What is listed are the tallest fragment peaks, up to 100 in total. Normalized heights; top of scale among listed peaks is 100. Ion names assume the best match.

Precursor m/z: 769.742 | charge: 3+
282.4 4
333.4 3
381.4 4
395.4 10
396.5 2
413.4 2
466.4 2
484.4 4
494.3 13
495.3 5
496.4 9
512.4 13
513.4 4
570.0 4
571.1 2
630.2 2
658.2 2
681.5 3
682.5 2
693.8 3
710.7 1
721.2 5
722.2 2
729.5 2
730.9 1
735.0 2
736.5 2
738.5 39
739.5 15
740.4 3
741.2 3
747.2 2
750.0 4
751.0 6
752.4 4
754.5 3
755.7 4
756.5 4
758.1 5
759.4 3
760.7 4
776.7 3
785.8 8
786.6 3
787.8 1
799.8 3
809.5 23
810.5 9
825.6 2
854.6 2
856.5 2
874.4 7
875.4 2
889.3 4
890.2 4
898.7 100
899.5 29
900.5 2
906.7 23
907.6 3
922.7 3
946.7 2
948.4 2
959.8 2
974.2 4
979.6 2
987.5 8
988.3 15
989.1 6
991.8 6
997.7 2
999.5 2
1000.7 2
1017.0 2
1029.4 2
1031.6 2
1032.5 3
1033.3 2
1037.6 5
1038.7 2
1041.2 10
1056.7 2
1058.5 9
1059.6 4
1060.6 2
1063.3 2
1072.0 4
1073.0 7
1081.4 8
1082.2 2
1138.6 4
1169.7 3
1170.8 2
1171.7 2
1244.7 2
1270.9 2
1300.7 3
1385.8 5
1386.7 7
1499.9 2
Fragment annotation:
- y3+, 333.4
- y4+, 496.4
- y6+, 681.5
- y7+, 738.5
- y8+, 809.5
- y10+, 1037.6
- y11+, 1138.6
- y11++, 570.0
- y18++, 898.7
- y21++, 1041.2
- b4+, 413.4
- b5+, 512.4
- b11+, 1056.7
- b12+, 1169.7
- b13+, 1270.9
- b14+, 1385.8
- b15++, 750.0
- b16++, 785.8
- b19++, 906.7
- b20++, 988.3
- b21++, 1031.6
- b22++, 1081.4
- b4-H2O+, 395.4
- b5-H2O+, 494.3
- a5+, 484.4
- b4-H2O+ M+1, 396.5
- b5-H2O+ M+1, 495.3
- b5+ M+1, 513.4
- y7+ M+1, 739.5
- y8+ M+1, 810.5
- b12+ M+1, 1170.8
Best hit: LIVSVPTSN[+0.9840]SGITDIAGNAYSVK
Confidence: 0.95
Alternatives: nothing close
Calculated mass: 2306.2006 Da
Share of listed intensity explained: 60%
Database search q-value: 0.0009
Residues the ladder does not order: V3-S4, P6-G11, N18-A19

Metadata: The study covers Bathymodiolus thermophilus and Bathymodiolus azoricus. The sample: material: gill tissue. The digestion used trypsin. Fragment masses are of low resolution, good to about 0.5 m/z.